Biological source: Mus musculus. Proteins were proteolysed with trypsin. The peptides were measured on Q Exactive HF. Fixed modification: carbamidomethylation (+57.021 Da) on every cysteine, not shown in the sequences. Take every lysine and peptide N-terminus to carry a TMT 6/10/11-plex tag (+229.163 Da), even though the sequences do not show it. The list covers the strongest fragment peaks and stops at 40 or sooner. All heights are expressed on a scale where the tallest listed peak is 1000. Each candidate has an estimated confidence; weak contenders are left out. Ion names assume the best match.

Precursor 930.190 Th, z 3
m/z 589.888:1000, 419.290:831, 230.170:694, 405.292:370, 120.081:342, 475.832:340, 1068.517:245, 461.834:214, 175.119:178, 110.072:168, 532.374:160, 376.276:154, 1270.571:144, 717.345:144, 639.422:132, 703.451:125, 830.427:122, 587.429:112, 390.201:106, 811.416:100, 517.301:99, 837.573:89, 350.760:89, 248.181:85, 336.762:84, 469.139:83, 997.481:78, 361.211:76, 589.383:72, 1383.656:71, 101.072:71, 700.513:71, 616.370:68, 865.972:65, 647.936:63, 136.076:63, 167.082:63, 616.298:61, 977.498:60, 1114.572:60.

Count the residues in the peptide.
Peptide length = 20 residues.

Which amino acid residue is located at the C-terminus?
Arginine [R].

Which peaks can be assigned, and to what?
175.119 (y1) | 811.416 (y6) | 997.481 (y8) | 1068.517 (y9) | 1270.571 (y11) | 1383.656 (y12) | 587.429 (b1) | 700.513 (b2) | 350.760 (b2(2+)) | 837.573 (b3) | 419.290 (b3(2+)) | 475.832 (b4(2+)) | 532.374 (b5(2+)) | 589.888 (b6(2+)) | 639.422 (b7(2+)) | 703.451 (b8(2+)) | 101.072 (immonium Q) | 110.072 (immonium H) | 136.076 (immonium Y) | 230.170 (whole tag)

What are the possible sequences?
KLHIIDVQLSDAGEYTCVLR [0.99]

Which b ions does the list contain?
b1, b2, b3, b4, b5, b6, b7 and b8.

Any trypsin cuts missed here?
The missed-cleavage count is 1, with no cut after K1.

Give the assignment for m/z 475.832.
m/z: 475.832 | Ion: b4(2+) | Description: the first 4 residues (KLHI), charge 2+

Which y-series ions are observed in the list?
y1, y6, y8, y9, y11 and y12.